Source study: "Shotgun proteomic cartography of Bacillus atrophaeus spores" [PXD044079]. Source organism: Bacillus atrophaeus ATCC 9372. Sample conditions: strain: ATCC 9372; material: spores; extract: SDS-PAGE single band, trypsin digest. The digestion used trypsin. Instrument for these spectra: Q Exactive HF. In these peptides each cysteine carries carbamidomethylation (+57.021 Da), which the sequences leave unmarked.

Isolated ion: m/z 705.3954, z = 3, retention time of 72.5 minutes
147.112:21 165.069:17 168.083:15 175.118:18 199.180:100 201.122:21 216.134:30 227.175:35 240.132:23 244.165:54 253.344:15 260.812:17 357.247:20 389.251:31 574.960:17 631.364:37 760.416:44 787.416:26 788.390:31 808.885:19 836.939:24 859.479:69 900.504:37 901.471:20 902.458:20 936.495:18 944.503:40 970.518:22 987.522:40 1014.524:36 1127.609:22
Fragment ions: a2+ = 199.180, y7+ = 859.479, y6+ = 760.416, y16++ = 944.503, b8+ = 900.504, b2+ = 227.175, y3+ = 389.251, int(SK) = 216.134, b7+ = 787.416, y14++ = 836.939, y8-NH3+ = 970.518, y1+ = 147.112, int(IS) = 201.122
Best match: LISKDTELNLQVEIEKNK
Posterior probability: 0.99
Could also be: none in contention
Modifications: none
Elemental formula: C92H160N24O32
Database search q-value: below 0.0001
Source protein: Glycosyltransferase (BATR1942_14760, A0ABM5M178)
Neutral mass: 2113.164 Da
Order not shown by the fragments: S3-K4, D5-E7, N9-Q11, E13-E15, K16-N17